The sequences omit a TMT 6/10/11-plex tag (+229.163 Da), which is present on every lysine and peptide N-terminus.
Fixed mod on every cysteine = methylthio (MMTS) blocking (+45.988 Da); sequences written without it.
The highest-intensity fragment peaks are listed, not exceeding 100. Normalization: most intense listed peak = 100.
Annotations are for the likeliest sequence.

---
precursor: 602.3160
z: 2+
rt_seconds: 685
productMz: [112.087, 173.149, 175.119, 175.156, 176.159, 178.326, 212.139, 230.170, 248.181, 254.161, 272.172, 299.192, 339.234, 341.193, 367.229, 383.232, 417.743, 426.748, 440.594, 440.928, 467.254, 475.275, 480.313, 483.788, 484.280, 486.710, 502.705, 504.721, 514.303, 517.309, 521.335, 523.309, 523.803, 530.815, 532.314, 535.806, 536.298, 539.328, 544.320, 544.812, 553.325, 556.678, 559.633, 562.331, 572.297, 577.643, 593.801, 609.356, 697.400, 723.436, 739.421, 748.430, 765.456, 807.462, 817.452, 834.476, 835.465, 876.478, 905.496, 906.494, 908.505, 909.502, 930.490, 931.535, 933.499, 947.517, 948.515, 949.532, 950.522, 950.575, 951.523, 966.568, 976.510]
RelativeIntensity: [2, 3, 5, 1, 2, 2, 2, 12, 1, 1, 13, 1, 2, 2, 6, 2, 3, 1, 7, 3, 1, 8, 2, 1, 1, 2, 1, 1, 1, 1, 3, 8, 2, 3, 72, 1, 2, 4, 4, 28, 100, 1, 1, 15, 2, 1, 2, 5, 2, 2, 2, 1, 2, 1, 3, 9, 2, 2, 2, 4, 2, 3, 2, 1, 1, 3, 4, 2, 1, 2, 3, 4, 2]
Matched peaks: y(1) 175.119 | y(2) 272.172 | b(1) 367.229 | b(2) 480.313 | b(3) 609.356 | b(4) 765.456 | b(4)++ 383.232 | y(2)-H2O 254.161 | y(3)-H3PO4 341.193 | y(6)-H3PO4 739.421 | b(4)-NH3 748.430 | b(5)-H3PO4 834.476 | b(5)-H3PO4++ 417.743 | b(6)-H3PO4 931.535 | a(1) 339.234 | parent-H3PO4++ 553.325 | parent-NH3++ 593.801 | imm. R-NH3 112.087 | intact tag 230.170
Putative peptide: HLERS[Phospho]PR, 99%
Chemical formula: C45[13C]4H84N16[15N]O16P; Precursor error: +4.2 ppm; Intensity explained: 42%; Cleavages seen: 6 of 6; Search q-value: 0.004; Measured neutral mass: 1202.617 Da

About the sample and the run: Source organism: Mus musculus. Experimental condition: strain: C57BL/6J; material: quadriceps muscle; extract: TiO2 phosphopeptide enrichment (acetyl-lysine flow-through); sex: male; mixed groups: young, aged, aged + Corylin, pooled reference. The digesting enzyme was trypsin. The spectra were recorded on Orbitrap Fusion Lumos.